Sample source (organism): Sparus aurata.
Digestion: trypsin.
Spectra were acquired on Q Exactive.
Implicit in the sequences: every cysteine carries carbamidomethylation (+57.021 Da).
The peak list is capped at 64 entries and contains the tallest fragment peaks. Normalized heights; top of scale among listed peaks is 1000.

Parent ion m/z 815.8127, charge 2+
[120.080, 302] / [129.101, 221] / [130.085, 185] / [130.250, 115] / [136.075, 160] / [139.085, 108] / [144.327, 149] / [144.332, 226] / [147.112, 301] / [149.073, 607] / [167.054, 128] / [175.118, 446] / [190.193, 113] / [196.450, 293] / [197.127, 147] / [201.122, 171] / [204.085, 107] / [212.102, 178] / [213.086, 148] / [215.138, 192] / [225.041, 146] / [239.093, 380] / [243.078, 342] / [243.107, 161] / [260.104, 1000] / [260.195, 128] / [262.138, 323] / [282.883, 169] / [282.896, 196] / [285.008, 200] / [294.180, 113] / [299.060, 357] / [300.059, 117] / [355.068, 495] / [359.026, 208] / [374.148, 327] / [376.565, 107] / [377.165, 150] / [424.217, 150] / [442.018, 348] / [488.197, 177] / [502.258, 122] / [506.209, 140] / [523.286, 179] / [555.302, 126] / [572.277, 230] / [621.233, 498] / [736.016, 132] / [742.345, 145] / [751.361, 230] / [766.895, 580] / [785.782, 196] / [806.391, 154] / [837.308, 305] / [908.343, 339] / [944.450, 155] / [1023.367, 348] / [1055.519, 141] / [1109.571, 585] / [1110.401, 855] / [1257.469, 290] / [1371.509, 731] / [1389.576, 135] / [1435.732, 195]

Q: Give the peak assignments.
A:
| m/z | ion |
|---|---|
| 147.112 | y1 |
| 262.138 | y2 |
| 377.165 | y3 |
| 506.209 | y4 |
| 621.233 | y5 |
| 837.308 | y7 |
| 908.343 | y8 |
| 1023.367 | y9 |
| 1110.401 | y10 |
| 1257.469 | y11 |
| 1371.509 | y12 |
| 260.104 | b2 |
| 374.148 | b3 |
| 129.101 | y1-H2O |
| 130.085 | y1-NH3 |
| 488.197 | y4-H2O |
| 243.078 | b2-NH3 |
| 120.080 | immonium F |

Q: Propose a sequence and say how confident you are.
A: MQNFSDASEDEDDK, probability 0.99

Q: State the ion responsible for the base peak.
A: m/z 260.104, ion b2, the first 2 residues (MQ), charge 1+.

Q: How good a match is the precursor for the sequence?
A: That is an error of +0.5 ppm, since the calculated m/z is 815.8123.

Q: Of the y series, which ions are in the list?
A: y1, y2, y3, y4, y5, y7, y8, y9, y10, y11 and y12.